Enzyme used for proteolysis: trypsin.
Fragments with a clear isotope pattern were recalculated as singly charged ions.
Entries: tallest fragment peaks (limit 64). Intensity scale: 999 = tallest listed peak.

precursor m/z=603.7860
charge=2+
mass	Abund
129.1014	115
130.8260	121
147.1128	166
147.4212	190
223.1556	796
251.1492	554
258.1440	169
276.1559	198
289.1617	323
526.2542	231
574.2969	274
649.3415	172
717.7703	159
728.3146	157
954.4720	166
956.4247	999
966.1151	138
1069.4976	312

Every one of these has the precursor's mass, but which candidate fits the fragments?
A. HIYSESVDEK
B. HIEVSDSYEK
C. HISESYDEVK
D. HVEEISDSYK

Candidate B: HIEVSDSYEK. b and y ion matches: 5 for A, 7 for B, 4 for C and 2 for D.

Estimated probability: 0.99
Explained peaks: 129.1014 (y1-H2O); 147.1128 (y1); 223.1556 (a2); 251.1492 (b2); 258.1440 (y2-H2O); 276.1559 (y2); 526.2542 (y4); 728.3146 (y6); 956.4247 (y8); 1069.4976 (y9)